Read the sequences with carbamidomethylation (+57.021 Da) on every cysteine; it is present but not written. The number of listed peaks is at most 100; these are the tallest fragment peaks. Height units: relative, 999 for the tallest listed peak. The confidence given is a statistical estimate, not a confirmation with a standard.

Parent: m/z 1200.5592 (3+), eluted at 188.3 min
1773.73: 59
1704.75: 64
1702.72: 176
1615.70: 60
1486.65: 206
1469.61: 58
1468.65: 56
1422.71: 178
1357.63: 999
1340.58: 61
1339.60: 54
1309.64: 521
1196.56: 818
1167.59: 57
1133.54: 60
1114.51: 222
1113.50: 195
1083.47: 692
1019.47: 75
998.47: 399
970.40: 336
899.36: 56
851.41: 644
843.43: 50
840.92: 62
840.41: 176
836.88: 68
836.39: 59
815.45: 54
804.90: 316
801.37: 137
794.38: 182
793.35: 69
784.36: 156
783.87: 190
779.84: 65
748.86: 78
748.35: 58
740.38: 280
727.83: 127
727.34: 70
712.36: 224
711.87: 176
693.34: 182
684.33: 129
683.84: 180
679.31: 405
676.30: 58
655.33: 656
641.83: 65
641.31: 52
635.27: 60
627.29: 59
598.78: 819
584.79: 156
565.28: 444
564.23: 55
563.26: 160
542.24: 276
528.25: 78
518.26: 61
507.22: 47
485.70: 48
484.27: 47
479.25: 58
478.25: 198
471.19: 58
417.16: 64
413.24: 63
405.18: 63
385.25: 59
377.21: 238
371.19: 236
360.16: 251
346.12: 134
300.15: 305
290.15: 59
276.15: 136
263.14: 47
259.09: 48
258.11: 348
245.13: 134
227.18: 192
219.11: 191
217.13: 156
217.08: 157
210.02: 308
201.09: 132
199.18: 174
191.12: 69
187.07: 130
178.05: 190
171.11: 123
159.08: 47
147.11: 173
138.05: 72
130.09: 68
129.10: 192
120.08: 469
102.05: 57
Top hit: AM[Oxidation]EDAHLDAILILGEAFASEEPFDFGTQSTTEK (0.98)
Mods: oxidation on M2; Matched intensity: 79%; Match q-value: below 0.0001; Protein match: Atypical kinase COQ8A, mitochondrial (Coq8a, Q60936); Position in protein: 551-583; Organism: Mus musculus; Precursor neutral mass: 3598.656 Da; Residues whose order the peaks leave open: A1-D8, F17-S19, P22-F23
Fragment ions: E immonium at 102.05, F immonium at 120.08, y1-H2O+ at 129.10, y1-NH3+ at 130.09, y1+ at 147.11, int. AS at 159.08, int. LG at 171.11, int. DA at 187.07, int. AF-CO at 191.12, int. IL-CO at 199.18, int. EA at 201.09, int. SE at 217.08, int. PF-CO at 217.13, int. AF at 219.11, int. IL at 227.18, int. PF at 245.13, int. GEA at 258.11, int. EE at 259.09, y2+ at 276.15, int. AFA at 290.15, int. LDA at 300.15, int. SEE at 346.12, int. PFD at 360.16, int. LGEA at 371.19, y3+ at 377.21, int. GEAF at 405.18, int. LDAI at 413.24, int. ASEE at 417.16, y4+ at 478.25, b9++ at 485.70, int. PFDF at 507.22, b10++ at 542.24, y5+ at 565.28, b11++ at 598.78, b12++ at 655.33, y12++ at 679.31, y6+ at 693.34, b13++ at 711.87, b13++ isotope at 712.36, b14++ at 740.38, y7+ at 794.38, b15++ at 804.90, b16++ at 840.41, y8+ at 851.41, b8+ at 899.36, b9+ at 970.40, y9+ at 998.47, b10+ at 1083.47, y10+ at 1113.50, y10+ isotope at 1114.51, b11+ at 1196.56, b12+ at 1309.64, y12-H2O+ at 1339.60, y12-NH3+ at 1340.58, y12+ at 1357.63, b13+ at 1422.71, y13-H2O+ at 1468.65, y13+ at 1486.65, y14+ at 1615.70

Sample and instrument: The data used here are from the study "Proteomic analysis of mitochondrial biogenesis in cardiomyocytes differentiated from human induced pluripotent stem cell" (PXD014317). Organisms in this study: Homo sapiens and Mus musculus. Sample conditions: material: heart; time: adult (90 days); extract: mitochondria-enriched protein extract. Proteolysis was carried out with trypsin. Measurements were performed with Q Exactive as the instrument.